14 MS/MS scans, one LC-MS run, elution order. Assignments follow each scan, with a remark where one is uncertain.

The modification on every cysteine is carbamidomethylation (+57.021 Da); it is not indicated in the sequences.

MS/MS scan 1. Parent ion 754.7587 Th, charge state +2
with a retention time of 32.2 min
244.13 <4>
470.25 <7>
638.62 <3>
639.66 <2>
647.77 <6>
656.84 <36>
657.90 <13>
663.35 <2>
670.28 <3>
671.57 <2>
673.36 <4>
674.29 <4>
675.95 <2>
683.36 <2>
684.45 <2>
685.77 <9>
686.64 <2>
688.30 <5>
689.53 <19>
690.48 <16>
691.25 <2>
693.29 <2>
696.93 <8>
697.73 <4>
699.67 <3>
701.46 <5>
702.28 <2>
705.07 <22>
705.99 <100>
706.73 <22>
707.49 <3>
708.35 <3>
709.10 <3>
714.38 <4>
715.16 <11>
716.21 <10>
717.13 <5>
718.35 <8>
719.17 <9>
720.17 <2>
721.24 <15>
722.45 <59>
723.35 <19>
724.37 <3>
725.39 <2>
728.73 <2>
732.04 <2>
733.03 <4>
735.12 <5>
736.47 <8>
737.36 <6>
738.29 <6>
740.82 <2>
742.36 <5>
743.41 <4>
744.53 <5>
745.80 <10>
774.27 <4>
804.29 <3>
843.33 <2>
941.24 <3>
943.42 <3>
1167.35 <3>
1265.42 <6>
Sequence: GRSECDS(ph)S(ph)PEPK
Posterior probability: 0.50
Could also be: none
Labelled peaks: y_2 = 244.13, y_4 = 470.25, b_6-NH3 = 688.30, b_6 = 705.07, prec-H3PO4++ = 705.99, prec-H2O++ = 745.80, b_7-H3PO4 = 774.27, y_6 = 804.29, b_8-H3PO4 = 941.24, b_10-H3PO4 = 1167.35, b_10 = 1265.42

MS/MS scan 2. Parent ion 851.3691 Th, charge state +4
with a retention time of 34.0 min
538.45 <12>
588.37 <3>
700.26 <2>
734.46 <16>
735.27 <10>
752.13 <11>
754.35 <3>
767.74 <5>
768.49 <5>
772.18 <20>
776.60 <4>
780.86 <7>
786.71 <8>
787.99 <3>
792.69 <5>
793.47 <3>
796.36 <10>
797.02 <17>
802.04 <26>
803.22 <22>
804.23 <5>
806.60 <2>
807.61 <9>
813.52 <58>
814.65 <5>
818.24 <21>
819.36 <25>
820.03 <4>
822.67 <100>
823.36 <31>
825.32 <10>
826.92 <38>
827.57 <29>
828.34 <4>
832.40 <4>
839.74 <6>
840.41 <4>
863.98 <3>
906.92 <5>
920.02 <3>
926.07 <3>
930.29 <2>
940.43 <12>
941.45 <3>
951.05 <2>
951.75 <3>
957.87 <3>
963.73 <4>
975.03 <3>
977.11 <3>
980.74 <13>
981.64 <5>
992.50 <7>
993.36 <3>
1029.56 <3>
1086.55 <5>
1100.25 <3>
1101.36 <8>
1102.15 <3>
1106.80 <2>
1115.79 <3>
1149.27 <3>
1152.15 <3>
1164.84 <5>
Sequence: SDQS(ph)STEDSGKPTGGNSGKPTGGDSGKPTEAGSNK
Posterior probability: 0.15
Could also be: S(ph)DQSSTEDSGKPTGGNSGKPTGGDSGKPTEAGSNK (confidence 0.15); SDQSSTEDS(ph)GKPTGGNSGKPTGGDSGKPTEAGSNK (confidence 0.15); SDQSS(ph)TEDSGKPTGGNSGKPTGGDSGKPTEAGSNK (confidence 0.15)
Positional isomers that this scan does not fully resolve.
Labelled peaks for the leading candidate: y_11++ or y_17-H2O+++ = 538.45, y_24+++ = 734.46, y_16++ = 752.13, y_26+++ = 796.36, y_27+++ = 825.32, prec-H3PO4++++ = 826.92, b_8 = 930.29, y_30+++ = 940.43, b_22-H3PO4++ = 1029.56, y_24++ = 1101.36

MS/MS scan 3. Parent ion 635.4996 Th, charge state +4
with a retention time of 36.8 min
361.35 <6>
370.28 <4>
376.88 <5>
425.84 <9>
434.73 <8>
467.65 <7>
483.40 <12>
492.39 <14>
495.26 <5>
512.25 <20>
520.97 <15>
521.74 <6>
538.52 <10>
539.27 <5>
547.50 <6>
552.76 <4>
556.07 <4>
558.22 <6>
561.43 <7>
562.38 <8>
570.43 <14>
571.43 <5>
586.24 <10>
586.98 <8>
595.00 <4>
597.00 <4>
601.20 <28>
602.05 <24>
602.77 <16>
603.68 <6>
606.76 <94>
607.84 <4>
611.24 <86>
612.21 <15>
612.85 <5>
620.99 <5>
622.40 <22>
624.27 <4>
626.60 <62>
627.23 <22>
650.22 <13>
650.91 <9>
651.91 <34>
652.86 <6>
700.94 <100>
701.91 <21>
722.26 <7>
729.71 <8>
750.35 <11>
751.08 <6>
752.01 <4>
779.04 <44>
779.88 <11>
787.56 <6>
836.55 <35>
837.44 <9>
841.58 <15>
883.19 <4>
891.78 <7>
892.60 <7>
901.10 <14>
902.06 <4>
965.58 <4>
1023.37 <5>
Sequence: QKS(ph)DAEEDGVTGSQDEEDS(ph)KPK
Posterior probability: 0.65
Could also be: QKS(ph)DAEEDGVTGS(ph)QDEEDSKPK (confidence 0.25)
Positional isomers that this scan does not fully resolve.
Organism: Mus musculus
Labelled peaks for the leading candidate: b_7++ = 434.73, b_8++ = 492.39, b_5-H3PO4 = 512.25, b_10++ = 570.43, y_16+++ or y_11-H3PO4++ = 601.20, prec-H3PO4++++ = 611.24, y_11++ = 650.22, y_12-H3PO4++ = 651.91, y_12++ = 700.94, b_6-NH3 = 722.26, y_13++ = 750.35, y_14++ = 779.04, y_15-H3PO4++ = 787.56, y_15++ = 836.55, y_16++ = 901.10, y_17++ = 965.58, b_9-NH3 = 1023.37

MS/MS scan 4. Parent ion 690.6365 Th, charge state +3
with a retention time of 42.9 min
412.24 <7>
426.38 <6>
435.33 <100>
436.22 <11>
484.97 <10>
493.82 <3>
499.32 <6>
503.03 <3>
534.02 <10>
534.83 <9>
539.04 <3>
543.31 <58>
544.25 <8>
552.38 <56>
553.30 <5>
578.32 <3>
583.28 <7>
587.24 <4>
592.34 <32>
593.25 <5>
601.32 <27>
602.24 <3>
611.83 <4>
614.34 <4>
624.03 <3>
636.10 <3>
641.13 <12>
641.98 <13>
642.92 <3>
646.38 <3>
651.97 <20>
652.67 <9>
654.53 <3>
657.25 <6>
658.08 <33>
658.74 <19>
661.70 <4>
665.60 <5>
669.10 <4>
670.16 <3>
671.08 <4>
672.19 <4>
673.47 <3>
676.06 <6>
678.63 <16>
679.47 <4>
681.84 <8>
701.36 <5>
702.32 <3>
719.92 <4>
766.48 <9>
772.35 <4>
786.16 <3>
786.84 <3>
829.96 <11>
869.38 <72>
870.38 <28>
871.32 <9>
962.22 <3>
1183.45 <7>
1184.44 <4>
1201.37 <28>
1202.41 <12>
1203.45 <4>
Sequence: RSSQPS(ph)PT(ph)TVPASDSPPAK
Posterior probability: 0.40
Could also be: RS(ph)SQPS(ph)PTTVPASDSPPAK (confidence 0.20); RSS(ph)QPS(ph)PTTVPASDSPPAK (confidence 0.15); RSSQPS(ph)PTT(ph)VPASDSPPAK (confidence 0.10)
Positional isomers that this scan does not fully resolve.
Organism: Mus musculus
Labelled peaks for the leading candidate: y_4 = 412.24, y_9++ = 435.33, y_10++ = 484.97, y_5 = 499.32, b_9-H3PO4++ = 503.03, b_10-H2O++ = 592.34, y_6 = 614.34, b_11-H2O++ or b_11-NH3++ = 641.13, prec-H3PO4+++ = 658.08, y_7 = 701.36, y_8 = 772.35, b_15++ = 829.96, y_9 = 869.38, b_10 = 1201.37, b_10 iso1 = 1202.41

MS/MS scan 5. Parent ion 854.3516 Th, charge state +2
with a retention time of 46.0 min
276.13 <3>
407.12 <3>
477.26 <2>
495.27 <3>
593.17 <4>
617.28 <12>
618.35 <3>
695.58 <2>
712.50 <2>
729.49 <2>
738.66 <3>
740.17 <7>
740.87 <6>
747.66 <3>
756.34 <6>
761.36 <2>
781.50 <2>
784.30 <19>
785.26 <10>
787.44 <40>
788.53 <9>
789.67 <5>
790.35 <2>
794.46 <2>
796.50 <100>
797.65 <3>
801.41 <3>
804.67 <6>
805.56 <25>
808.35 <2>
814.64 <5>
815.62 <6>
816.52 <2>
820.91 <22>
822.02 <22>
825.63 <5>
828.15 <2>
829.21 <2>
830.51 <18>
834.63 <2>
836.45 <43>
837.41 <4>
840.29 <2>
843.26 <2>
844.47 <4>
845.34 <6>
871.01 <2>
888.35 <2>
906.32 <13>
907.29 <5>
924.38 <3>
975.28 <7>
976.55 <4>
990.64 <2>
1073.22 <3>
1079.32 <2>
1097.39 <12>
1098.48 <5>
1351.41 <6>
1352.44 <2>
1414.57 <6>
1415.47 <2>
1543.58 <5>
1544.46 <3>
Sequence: EVKSS(ph)PSES(ph)PLMEK
Posterior probability: 0.85
Could also be: EVKS(ph)SPSES(ph)PLMEK (confidence 0.10)
Positional isomers that this scan does not fully resolve.
Error: +0.7 ppm; Intensity explained: 27%; Organism: Mus musculus
Labelled peaks for the leading candidate: y_2 = 276.13, y_3 = 407.12, b_5-H2O = 593.17, y_5 = 617.28, y_5 iso1 = 618.35, y_6 = 784.30, y_6 iso1 = 785.26, prec-H3PO4++ = 805.56, prec-H2O++ = 845.34, b_8-H2O = 906.32, b_8 = 924.38, b_9-H2O = 1073.22, y_9 = 1097.39, y_9 iso1 = 1098.48, y_11 = 1351.41, y_11 iso1 = 1352.44, b_12-H2O = 1414.57, b_13-H2O = 1543.58

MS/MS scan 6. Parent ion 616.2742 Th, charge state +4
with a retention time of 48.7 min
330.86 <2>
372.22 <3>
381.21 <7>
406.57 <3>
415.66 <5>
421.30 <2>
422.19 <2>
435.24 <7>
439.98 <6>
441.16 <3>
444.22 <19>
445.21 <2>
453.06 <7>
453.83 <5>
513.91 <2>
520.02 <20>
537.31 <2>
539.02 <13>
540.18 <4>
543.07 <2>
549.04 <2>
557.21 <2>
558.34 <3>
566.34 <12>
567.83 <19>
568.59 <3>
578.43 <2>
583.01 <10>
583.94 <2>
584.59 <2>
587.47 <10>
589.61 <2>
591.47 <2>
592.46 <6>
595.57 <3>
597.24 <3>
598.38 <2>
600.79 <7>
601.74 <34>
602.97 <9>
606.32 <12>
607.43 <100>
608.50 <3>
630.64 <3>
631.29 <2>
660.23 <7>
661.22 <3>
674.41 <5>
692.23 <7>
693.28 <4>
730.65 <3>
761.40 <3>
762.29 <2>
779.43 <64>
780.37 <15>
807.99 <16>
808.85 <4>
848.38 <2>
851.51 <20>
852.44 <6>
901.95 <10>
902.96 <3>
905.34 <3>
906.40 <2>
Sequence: DKTESVTSGPLSPEGS(ph)PSKS(ph)PSK
Posterior probability: 0.40
Could also be: DKTESVTSGPLSPEGSPSKS(ph)PS(ph)K (confidence 0.15); DKTESVTSGPLSPEGS(ph)PSKSPS(ph)K (confidence 0.10); DKTESVTSGPLSPEGS(ph)PS(ph)KSPSK (confidence 0.05)
Positional isomers that this scan does not fully resolve.
Labelled peaks for the leading candidate: y_14+++ = 520.02, y_15+++ = 539.02, b_12++ or y_17+++ = 601.74, b_6 = 660.23, b_6 iso1 = 661.22, b_7 = 761.40, b_7 iso1 = 762.29, y_14++ = 779.43, y_15++ = 807.99, y_16++ = 851.51, y_17++ = 901.95, b_9 = 905.34, b_9 iso1 = 906.40

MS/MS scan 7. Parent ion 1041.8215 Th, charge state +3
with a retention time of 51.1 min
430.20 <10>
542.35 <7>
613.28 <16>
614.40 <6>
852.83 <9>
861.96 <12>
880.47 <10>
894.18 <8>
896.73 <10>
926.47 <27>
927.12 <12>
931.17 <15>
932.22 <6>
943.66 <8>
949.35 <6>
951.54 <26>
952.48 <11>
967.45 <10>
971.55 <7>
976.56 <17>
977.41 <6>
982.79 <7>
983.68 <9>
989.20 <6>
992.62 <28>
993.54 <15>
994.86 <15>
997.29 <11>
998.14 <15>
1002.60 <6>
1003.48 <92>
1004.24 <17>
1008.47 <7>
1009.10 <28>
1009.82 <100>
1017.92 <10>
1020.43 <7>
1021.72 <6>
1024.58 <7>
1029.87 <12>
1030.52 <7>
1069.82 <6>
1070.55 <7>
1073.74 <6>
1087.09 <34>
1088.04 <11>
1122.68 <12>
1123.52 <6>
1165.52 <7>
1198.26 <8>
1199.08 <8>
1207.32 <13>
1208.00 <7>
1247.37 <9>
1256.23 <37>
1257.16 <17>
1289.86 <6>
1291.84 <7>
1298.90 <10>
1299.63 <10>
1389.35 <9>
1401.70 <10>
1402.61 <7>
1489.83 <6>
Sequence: KAEAAAAPAVAPGPAQPGHVS(ph)PTPATTS(ph)PGEK
Posterior probability: 0.70
Could also be: KAEAAAAPAVAPGPAQPGHVS(ph)PTPAT(ph)TSPGEK (confidence 0.10); KAEAAAAPAVAPGPAQPGHVS(ph)PTPATT(ph)SPGEK (confidence 0.05)
Positional isomers that this scan does not fully resolve.
Organism: Mus musculus
Labelled peaks for the leading candidate: y_4 = 430.20, b_6 = 542.35, b_7 = 613.28, b_7 iso1 = 614.40, y_16++ = 861.96, b_10 = 880.47, b_20++ = 896.73, b_21-H3PO4++ or b_29+++ = 931.17, y_9-H2O = 949.35, b_11 = 951.54, b_11 iso1 = 952.48, y_9 = 967.45, prec-H3PO4+++ = 1009.10, y_22-H3PO4++ = 1073.74, y_21++ = 1087.09, y_22++ = 1122.68, y_11 = 1165.52, y_25-H3PO4++ or y_24++ = 1207.32, y_25++ = 1256.23, y_26++ = 1291.84, b_28-H3PO4++ = 1298.90, y_29-H2O++ = 1389.35, b_16 = 1401.70, b_16 iso1 = 1402.61

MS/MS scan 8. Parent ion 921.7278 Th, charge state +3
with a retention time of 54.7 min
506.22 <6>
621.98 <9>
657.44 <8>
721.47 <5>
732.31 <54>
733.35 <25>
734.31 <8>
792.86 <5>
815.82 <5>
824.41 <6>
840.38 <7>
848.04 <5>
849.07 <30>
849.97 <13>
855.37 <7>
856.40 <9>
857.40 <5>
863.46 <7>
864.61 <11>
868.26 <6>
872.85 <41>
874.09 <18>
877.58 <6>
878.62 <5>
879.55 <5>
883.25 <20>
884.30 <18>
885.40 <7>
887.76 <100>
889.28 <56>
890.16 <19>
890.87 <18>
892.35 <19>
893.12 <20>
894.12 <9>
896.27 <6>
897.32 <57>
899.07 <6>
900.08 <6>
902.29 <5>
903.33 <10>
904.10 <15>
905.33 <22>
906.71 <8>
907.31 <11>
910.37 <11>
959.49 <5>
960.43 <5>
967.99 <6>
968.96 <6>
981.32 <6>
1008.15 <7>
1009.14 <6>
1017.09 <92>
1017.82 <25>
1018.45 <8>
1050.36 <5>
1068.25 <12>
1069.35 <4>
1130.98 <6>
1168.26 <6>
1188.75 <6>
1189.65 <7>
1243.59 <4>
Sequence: unidentified

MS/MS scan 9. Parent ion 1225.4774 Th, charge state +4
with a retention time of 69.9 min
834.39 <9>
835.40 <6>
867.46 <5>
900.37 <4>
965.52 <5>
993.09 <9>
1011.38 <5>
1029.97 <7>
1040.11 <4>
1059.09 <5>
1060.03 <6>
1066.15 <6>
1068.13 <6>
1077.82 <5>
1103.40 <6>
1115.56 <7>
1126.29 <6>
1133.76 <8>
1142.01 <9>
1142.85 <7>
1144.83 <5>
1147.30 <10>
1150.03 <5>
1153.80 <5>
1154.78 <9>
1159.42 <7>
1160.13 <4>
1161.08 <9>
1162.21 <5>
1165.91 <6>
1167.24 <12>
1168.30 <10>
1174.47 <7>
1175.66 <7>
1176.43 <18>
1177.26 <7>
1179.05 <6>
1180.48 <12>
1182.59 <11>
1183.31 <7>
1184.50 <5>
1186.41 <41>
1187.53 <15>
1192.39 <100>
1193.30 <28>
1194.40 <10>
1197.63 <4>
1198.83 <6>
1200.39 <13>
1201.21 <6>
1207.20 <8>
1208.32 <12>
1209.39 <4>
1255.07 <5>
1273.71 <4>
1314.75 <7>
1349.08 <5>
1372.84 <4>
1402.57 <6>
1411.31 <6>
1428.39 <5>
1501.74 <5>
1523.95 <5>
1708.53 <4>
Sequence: none found

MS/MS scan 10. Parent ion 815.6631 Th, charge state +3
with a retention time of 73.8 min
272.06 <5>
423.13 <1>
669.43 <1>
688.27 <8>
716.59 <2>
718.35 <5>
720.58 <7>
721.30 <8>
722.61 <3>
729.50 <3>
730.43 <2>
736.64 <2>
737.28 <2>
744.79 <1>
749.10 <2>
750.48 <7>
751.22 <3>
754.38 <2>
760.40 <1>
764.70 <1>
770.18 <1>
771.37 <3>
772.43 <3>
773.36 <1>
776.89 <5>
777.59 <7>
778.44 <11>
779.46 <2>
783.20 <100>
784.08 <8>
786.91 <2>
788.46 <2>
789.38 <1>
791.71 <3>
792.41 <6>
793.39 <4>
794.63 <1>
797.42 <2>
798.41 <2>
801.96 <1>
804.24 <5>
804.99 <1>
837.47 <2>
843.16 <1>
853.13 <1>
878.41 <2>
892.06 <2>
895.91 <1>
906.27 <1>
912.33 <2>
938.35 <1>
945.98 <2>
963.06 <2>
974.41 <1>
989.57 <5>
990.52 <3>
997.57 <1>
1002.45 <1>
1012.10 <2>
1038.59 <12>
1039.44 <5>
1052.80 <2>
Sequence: no peptide assigned

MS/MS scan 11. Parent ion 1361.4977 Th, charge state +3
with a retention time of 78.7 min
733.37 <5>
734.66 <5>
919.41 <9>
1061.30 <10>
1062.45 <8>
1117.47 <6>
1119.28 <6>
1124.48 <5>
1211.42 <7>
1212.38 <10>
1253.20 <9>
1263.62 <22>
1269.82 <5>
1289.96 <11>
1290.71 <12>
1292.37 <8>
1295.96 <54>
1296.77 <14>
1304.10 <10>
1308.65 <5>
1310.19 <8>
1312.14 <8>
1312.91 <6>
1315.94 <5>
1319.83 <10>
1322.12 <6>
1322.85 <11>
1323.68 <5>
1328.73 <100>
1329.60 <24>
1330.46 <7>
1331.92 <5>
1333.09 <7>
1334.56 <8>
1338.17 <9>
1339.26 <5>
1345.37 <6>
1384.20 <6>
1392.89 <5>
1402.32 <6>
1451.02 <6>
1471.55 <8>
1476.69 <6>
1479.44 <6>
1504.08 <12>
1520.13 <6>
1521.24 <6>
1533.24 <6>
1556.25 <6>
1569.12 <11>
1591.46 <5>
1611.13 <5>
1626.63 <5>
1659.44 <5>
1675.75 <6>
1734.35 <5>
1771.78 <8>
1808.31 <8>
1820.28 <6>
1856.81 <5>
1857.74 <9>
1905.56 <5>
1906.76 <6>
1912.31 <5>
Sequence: no confident match

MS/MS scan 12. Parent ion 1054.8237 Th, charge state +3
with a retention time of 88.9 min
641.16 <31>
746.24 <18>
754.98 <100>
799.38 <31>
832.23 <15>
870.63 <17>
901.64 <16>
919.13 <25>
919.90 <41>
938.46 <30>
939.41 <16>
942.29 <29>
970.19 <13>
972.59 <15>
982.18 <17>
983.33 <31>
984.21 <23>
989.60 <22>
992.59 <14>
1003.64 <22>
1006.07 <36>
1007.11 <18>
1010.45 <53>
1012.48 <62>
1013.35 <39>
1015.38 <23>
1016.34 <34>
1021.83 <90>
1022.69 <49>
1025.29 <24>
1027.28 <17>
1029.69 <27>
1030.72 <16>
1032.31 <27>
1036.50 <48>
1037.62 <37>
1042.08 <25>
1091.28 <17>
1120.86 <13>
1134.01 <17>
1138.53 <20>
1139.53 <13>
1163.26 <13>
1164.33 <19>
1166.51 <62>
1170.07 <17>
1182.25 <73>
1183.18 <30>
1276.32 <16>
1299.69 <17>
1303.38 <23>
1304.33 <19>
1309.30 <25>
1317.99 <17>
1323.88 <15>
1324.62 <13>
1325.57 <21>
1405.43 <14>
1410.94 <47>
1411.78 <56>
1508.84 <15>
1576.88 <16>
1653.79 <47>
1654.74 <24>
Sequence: not identified

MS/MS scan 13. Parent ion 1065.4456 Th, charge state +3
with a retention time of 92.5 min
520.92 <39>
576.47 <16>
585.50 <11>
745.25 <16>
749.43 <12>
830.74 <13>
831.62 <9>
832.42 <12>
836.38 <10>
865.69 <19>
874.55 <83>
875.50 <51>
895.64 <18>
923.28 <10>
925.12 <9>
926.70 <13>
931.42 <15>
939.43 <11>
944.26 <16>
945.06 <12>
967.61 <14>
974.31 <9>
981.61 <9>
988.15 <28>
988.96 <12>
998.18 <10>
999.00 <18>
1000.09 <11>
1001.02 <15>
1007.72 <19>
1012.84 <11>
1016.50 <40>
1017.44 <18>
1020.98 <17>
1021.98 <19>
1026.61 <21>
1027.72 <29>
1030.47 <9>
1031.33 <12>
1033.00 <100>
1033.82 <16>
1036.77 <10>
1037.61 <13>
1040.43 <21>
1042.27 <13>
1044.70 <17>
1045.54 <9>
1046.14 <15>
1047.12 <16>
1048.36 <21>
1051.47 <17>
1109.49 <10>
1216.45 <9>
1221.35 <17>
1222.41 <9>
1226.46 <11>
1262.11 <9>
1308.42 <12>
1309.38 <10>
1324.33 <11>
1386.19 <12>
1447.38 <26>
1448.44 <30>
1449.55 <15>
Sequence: (ac)-AALDS(ph)DS(ph)DEDLISYGTGLEPLDEGERPK
Posterior probability: 0.70
Could also be: none
Labelled peaks: y_9++ = 520.92, y_14++ = 749.43, y_15++ = 830.74, y_16++ = 874.55, prec-H3PO4+++ = 1033.00, y_9 = 1040.43, y_20++ = 1109.49, b_10 = 1221.35, b_10 iso1 = 1222.41, b_12 = 1447.38

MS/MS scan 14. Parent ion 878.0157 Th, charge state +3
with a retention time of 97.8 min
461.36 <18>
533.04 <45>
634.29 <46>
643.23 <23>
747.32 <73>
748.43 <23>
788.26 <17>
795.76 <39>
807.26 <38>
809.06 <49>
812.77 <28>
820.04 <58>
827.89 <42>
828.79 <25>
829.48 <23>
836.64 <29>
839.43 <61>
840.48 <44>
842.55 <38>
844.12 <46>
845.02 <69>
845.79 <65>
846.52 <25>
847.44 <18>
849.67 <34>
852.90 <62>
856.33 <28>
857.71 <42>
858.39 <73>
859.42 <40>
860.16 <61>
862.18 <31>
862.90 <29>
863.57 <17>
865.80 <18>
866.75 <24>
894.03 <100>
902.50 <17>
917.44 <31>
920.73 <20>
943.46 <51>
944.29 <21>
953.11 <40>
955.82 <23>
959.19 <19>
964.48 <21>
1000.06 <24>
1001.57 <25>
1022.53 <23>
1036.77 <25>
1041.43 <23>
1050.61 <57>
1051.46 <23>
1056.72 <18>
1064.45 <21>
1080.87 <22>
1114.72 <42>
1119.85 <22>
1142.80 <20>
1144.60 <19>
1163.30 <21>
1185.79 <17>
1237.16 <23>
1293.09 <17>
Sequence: YVEDTDGS(ph)S(ph)PEDLM(ox)AVLTGAEEK
Posterior probability: 0.45
Could also be: YVEDT(ph)DGSS(ph)PEDLM(ox)AVLTGAEEK (confidence 0.35); Y(ph)VEDTDGSS(ph)PEDLM(ox)AVLTGAEEK (confidence 0.10); YVEDT(ph)DGS(ph)SPEDLM(ox)AVLTGAEEK (confidence 0.05)
Positional isomers that this scan does not fully resolve.
Organism: Mus musculus
Labelled peaks for the leading candidate: y_5 = 533.04, y_6 = 634.29, y_7 = 747.32, y_7 iso1 = 748.43, y_8 = 846.52, y_8 iso1 = 847.44, b_14++ = 858.39, b_15++ = 894.03, y_9 = 917.44, b_16++ = 943.46, y_17++ = 955.82, b_17++ = 1000.06, b_18-H3PO4++ = 1001.57, b_18-H2O++ = 1041.43, b_18++ = 1050.61, y_10 = 1064.45, b_20++ = 1114.72, y_21++ or y_22-H3PO4++ = 1185.79

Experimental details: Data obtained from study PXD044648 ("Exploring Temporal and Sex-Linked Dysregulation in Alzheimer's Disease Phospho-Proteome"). Species of origin: Mus musculus. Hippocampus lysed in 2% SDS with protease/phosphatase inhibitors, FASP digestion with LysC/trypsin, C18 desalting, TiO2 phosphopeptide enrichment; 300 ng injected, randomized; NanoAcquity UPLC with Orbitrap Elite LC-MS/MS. Sample details: material: hippocampus; time: 9 months of age; extract: TiO2-enriched phosphopeptides. Digestion: trypsin. Recorded with CID fragmentation (instrument: LTQ Orbitrap Elite). Expect fragment mass errors of up to 0.5 m/z.